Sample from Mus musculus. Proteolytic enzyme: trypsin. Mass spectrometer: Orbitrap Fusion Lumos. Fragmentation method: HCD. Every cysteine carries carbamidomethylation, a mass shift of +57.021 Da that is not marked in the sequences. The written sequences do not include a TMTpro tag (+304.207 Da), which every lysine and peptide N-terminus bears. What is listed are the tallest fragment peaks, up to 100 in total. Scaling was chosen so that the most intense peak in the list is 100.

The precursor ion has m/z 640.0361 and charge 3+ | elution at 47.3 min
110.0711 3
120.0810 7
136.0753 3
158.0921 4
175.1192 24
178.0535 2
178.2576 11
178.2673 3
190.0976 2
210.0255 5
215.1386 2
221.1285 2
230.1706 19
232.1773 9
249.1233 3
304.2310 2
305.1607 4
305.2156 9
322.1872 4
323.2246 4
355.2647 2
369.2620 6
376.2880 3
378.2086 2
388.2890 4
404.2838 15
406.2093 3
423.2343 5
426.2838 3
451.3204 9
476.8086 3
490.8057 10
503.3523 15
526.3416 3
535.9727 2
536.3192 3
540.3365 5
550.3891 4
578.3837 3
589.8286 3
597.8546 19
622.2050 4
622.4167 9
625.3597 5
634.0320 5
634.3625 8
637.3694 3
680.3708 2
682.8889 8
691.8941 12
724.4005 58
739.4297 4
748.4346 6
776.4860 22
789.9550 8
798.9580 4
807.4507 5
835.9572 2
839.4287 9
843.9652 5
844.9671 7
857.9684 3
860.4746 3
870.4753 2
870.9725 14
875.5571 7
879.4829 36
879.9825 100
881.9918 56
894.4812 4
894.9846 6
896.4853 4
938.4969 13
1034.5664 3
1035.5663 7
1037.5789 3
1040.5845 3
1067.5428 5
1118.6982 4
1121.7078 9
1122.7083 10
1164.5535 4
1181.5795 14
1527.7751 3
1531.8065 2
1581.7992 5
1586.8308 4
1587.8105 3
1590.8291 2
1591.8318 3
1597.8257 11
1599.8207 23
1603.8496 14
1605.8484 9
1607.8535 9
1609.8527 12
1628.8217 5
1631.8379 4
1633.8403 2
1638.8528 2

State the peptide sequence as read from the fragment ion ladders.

Neutral mass 1917.086 Da (precursor m/z 640.0361, 3+).

y ions in order from the C-terminus, measured from water plus a proton (19.018):
y1 175.1192: +156.1014 = R
y2 322.1872: +147.0680 = F
y3 423.2343: +101.0471 = T
y4 536.3192: +113.0849 = L/I
y5 637.3694: +101.0502 = T
y6 724.4005: +87.0311 = S
y7 839.4287: +115.0282 = D
y8 938.4969: +99.0682 = V
y9 1067.5428: +129.0459 = E
y10 1181.5795: +114.0367 = N
Difference between MH+ and the last y ion: 736.51 = K(+304.21) with the terminal +304.21

This spectrum was matched to KNEVDSTLTFR, which has a computed mass of 1917.082 Da. Telling L from I takes more than these masses.

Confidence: secure, 99%
Ion assignments: 724.40 -> y6 | 175.12 -> y1 | 597.85 -> b5^2 | 1181.58 -> y10 | 938.50 -> y8 | 691.89 -> b7^2 | 490.81 -> b3^2 | 305.22 -> cleaved tag | 839.43 -> y7 | 682.89 -> b7-18^2 | 634.36 -> parent-17^3 | 789.96 -> b9-18^2 | 120.08 -> imm F | 369.26 -> b1^2 | 748.43 -> b8^2 | 1067.54 -> y9 | 540.34 -> b4^2 | 423.23 -> y3 | 634.03 -> parent-18^3 | 305.16 -> y2-17 | 322.19 -> y2 | 798.96 -> b9^2 | 739.43 -> b8-18^2 | 1164.55 -> y10-17 | 158.09 -> y1-17 | 426.28 -> b2^2 | 637.37 -> y5 | 406.21 -> y3-17 | 536.32 -> y4